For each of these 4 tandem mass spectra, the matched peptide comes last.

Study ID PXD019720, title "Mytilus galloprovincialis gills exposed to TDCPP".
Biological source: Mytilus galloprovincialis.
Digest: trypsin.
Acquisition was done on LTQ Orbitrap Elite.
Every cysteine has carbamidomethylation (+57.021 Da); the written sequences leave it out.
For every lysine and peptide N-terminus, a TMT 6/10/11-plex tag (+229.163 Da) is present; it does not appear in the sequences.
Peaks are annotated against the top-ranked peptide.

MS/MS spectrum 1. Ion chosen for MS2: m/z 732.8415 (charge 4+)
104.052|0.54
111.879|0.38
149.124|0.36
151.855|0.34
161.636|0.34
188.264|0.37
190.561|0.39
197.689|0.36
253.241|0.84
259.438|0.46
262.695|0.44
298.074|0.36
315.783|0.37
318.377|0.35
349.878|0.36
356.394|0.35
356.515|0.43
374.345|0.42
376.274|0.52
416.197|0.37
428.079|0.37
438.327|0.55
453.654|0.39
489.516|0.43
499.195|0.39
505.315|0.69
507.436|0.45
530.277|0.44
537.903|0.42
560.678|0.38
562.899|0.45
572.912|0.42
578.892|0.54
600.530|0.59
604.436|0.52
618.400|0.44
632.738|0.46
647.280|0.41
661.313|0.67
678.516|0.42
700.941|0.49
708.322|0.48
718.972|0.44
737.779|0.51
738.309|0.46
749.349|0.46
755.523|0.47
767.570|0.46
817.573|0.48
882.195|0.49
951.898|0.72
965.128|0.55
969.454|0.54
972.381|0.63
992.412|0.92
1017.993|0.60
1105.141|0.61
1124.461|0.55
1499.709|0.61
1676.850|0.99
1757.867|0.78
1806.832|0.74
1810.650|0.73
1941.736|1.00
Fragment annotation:
376.27: y1 +K
505.32: y2 +E
618.40: y3 +L
530.28: b3 +NAD
661.31: b4 +M
992.41: b7 +SED
104.05: M immonium
Shortlist:
1. NADMSEDMQQDAVDCATQALEK 90%
Measured neutral mass: 2927.337 Da

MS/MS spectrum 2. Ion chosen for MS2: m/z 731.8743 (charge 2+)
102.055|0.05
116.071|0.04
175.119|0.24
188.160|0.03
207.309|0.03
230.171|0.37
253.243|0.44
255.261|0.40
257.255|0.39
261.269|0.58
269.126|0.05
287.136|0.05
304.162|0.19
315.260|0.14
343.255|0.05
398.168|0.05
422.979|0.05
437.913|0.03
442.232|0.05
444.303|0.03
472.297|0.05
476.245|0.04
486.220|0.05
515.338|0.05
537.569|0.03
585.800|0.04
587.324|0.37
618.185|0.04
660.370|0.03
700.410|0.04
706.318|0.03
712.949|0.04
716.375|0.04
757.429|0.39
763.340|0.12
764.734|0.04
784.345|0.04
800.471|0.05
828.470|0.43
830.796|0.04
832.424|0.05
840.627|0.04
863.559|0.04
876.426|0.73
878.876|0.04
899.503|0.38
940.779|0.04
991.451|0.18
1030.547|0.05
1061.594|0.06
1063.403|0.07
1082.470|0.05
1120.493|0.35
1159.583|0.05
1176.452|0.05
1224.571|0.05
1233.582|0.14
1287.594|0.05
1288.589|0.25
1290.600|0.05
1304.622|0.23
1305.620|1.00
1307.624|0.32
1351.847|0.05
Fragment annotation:
175.12: y1 +R
304.16: y2 +E
706.32: y6
763.34: y7 +G
876.43: y8 +L
991.45: y9 +D
1120.49: y10 +E
343.26: b1 +I
472.30: b2 +E
587.32: b3 +D
700.41: b4 +L
757.43: b5 +G
828.47: b6 +A
899.50: b7 +A
1030.55: b8 +M
1159.58: b9 +E
287.14: y2-NH3
315.26: a1
444.30: a2
800.47: a6
102.06: E immonium
230.17: whole tag
Shortlist:
1. IEDLGAAMEER 99%
Measured neutral mass: 1461.734 Da

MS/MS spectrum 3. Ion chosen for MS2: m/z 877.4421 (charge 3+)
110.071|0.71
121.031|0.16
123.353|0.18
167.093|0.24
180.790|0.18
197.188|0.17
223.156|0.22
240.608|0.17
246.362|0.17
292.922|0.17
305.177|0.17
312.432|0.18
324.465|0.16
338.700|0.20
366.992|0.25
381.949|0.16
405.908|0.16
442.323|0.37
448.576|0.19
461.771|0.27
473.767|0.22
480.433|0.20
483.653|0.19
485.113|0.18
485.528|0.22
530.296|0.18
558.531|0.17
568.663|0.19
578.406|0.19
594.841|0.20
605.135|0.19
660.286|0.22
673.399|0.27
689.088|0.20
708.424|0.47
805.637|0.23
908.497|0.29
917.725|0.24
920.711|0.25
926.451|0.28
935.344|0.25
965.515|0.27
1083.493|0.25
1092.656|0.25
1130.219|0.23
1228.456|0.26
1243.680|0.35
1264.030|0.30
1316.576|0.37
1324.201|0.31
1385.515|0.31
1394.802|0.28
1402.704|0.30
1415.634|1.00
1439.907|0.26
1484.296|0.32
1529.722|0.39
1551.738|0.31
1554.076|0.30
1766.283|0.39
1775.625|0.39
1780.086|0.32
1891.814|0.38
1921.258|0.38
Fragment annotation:
926.45: y8
1316.58: y11 +TCE
1415.63: y12 +V
442.32: b2 +VL
708.42: b4 +HE
908.50: b6 +AE
965.52: b7 +G
110.07: H immonium
Shortlist:
1. VLHEAEGHIVTCETTTGEVYR 90%
Measured neutral mass: 2629.304 Da

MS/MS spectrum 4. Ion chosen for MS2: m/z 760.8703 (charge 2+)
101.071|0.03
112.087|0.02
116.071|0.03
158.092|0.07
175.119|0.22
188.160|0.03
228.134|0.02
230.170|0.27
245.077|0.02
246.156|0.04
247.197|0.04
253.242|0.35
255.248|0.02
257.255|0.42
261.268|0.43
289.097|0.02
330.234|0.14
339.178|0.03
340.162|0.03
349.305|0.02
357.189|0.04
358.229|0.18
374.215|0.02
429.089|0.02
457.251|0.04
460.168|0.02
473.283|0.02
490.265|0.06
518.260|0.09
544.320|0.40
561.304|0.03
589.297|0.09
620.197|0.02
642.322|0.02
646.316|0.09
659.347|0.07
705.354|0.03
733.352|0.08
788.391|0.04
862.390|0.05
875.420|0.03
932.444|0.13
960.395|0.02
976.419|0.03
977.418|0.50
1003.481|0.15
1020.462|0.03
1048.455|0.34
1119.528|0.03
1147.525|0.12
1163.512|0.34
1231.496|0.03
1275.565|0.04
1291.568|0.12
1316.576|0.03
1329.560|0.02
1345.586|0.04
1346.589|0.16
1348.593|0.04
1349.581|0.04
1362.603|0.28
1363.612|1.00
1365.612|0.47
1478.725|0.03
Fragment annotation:
175.12: y1 +R
246.16: y2 +A
374.22: y3 +Q
473.28: y4 +V
544.32: y5 +A
659.35: y6 +D
788.39: y7 +E
875.42: y8 +S
932.44: y9 +G
1003.48: y10 +A
1163.51: y11 +C
358.23: b1 +Q
518.26: b2 +C
589.30: b3 +A
646.32: b4 +G
733.35: b5 +S
862.39: b6 +E
977.42: b7 +D
1048.46: b8 +A
1147.53: b9 +V
158.09: y1-NH3
357.19: y3-NH3
642.32: y6-NH3
960.40: b7-NH3
330.23: a1
490.27: a2
561.30: a3
705.35: a5
1020.46: a8
1119.53: a9
228.13: int. VQ
245.08: int. ED
289.10: int. CAG
101.07: Q immonium
112.09: R-NH3 immonium
230.17: whole tag
Shortlist:
1. QCAGSEDAVQAR 99%
Measured neutral mass: 1519.726 Da